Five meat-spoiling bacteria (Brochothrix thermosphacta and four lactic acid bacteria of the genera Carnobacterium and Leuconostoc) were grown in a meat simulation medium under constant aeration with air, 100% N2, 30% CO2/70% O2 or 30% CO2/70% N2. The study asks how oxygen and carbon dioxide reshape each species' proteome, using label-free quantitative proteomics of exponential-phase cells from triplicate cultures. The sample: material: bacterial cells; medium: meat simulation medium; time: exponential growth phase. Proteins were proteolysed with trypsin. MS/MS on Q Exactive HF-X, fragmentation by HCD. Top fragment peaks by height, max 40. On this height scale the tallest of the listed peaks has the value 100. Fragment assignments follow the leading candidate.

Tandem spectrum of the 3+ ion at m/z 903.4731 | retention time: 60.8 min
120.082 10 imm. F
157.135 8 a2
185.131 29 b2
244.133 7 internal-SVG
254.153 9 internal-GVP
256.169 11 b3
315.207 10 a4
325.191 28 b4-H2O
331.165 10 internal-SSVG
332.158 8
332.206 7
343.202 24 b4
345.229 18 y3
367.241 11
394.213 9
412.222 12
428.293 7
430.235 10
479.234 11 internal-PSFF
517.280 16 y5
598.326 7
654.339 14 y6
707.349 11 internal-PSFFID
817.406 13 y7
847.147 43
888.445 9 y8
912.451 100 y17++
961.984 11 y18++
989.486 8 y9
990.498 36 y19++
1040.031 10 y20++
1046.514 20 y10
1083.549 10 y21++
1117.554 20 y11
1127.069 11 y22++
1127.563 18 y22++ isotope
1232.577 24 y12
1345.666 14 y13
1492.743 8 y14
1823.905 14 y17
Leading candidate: IAASLSSVGVPSFFIDAGTAYHGDLGR
Chance of being right: 99%
Modified residues: none; Monoisotopic mass: 2707.3606 Da; Precursor error: +13.6 ppm; Intensity explained: 83%; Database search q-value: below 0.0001; Order not shown by the fragments: I1-A2, P11-F13, G23-D24, L25-R27